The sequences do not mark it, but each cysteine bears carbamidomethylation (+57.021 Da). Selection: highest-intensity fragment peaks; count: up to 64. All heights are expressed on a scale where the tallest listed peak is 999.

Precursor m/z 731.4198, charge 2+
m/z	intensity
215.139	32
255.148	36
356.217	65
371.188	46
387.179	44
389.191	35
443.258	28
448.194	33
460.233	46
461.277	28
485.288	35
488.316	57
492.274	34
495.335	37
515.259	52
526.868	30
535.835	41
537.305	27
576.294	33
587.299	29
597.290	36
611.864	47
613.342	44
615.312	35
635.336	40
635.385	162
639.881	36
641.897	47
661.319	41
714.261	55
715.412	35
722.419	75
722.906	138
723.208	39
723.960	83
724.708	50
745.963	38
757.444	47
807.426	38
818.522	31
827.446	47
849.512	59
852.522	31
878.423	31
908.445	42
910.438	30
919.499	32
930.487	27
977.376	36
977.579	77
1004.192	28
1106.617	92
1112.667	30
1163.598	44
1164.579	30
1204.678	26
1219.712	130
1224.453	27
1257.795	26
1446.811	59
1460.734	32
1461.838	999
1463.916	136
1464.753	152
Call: IELEQK(+86.04)FSIIR (confidence 90%)
Mods: hydroxyisobutyrylation on K6 | Elemental formula: C67H112N16O20 | Precursor mass error: +0.8 ppm | Intensity explained: 25% | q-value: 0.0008 | Organism: Mus musculus | Precursor neutral mass: 1460.825 Da | Residues the ladder does not order: I1-E2, S8-R11
Explained peaks: y5+ = 635.385, p-NH3++ = 722.906, y9+ = 1219.712, y8+ = 1106.617, y7+ = 977.579, p-H2O++ = 722.419, b3+ = 356.217, y6+ = 849.512, y4+ = 488.316, b6+ = 827.446, int. LEQ = 371.188, a2+ = 215.139, int. FSII = 461.277

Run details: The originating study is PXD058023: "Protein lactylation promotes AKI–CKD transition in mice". Organism(s): Mus musculus. Sample conditions: material: kidney. Enzyme used for proteolysis: trypsin. Instrument used: timsTOF Pro. Fragment peaks have been charge-reduced to 1+ wherever their charge could be determined.